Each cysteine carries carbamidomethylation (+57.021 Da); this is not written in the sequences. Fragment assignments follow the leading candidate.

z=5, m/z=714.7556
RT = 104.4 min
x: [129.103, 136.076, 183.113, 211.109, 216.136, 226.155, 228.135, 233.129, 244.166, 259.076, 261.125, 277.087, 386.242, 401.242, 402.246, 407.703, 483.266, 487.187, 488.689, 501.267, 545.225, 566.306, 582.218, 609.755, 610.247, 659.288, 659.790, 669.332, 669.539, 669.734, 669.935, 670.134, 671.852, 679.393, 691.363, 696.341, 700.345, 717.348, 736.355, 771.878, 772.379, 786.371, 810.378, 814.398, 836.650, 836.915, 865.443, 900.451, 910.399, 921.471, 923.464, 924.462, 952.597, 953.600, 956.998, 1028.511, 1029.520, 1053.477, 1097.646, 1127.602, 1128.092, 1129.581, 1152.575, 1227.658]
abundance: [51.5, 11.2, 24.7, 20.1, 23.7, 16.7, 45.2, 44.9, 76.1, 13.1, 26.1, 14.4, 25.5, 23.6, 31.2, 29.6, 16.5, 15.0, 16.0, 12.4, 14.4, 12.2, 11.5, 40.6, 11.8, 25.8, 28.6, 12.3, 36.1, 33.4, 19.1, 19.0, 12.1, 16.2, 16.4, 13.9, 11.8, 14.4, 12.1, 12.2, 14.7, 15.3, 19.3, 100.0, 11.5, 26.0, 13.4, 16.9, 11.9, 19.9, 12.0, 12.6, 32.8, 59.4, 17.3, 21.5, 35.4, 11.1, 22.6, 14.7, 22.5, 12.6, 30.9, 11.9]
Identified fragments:
m/z 244.166: y2 +PK
m/z 386.242: y4 +AA
m/z 501.267: y5 +D
m/z 717.348: y7 +TD
m/z 814.398: y8 +P
m/z 407.703: y8(2+)
m/z 1029.520: y10 +SK
m/z 1227.658: y12 +VV
m/z 671.852: y13(2+) +D
m/z 736.355: y14(2+) +E
m/z 900.451: y17(2+) +AEK
m/z 956.998: y18(2+) +L
m/z 1127.602: y21(2+) +EVI
m/z 669.332: y30(5+)
m/z 228.135: b2 +IN
m/z 700.345: b18(3+)
m/z 129.103: y1-H2O
m/z 226.155: y2-H2O
m/z 924.462: y9-H2O
m/z 211.109: b2-NH3
m/z 136.076: imm. Y
m/z 669.539: y30(5+) isotope
m/z 669.734: y30(5+) 2nd isotope
m/z 669.935: y30(5+) 3rd isotope
Sequence: INPYM[Oxidation]SSPCHIEVILAEKEDVVSKPTDDAAPK
Confidence: fairly high, 90%
Mods: oxidation on M5; Monoisotopic mass: 3568.7429 Da; Error: -0.4 ppm; Cleavages seen: 13 of 31; From protein: Large ribosomal subunit protein uL22 (rpl-17, Q9BL19); Position in protein: 138-169

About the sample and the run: Source organism: Caenorhabditis elegans. Recorded for this sample: material: whole body; genotype: wild type; treatment: Escherichia coli OP50 (control); time: 12 h post L4 (young adult); medium: peptone-free medium plates. Proteolytic enzyme: trypsin. Run on Orbitrap Fusion Lumos, fragmented with HCD.